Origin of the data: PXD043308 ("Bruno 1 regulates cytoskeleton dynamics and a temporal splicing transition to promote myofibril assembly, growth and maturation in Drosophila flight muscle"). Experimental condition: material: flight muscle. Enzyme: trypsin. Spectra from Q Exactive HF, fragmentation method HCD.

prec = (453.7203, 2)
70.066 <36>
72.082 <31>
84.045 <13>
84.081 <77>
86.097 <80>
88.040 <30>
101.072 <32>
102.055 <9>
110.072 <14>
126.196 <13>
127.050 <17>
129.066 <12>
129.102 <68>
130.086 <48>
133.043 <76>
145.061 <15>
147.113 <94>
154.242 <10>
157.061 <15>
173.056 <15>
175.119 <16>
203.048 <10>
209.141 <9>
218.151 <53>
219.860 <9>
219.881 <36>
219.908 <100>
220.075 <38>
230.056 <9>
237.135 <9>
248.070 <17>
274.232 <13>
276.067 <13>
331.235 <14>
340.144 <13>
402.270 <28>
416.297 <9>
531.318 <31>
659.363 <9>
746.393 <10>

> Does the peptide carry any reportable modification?
Yes; carbamidomethylation on C1.

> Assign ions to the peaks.
84.045 is imm E-H2O, 84.081 is imm K-NH3, 86.097 is imm L/I, 101.072 is imm Q, 102.055 is imm E, 129.102 is y1-H2O+, 130.086 is y1-NH3+, 133.043 is a1+, 147.113 is y1+, 218.151 is y2+, 220.075 is a2+, 230.056 is b2-H2O+, 248.070 is b2+, 331.235 is y3+, 402.270 is y4+, 531.318 is y5+, 659.363 is y6+, 746.393 is y7+

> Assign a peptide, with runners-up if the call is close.
C[Carbamidomethyl]SQEALAK
Confidence in the match: 99%
Also possible: none found

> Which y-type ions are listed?
y1, y2, y3, y4, y5, y6 and y7.

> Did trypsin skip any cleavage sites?
No site was missed.

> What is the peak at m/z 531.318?
m/z 531.318 = y5+; the last 5 residues (EALAK), charge 1+.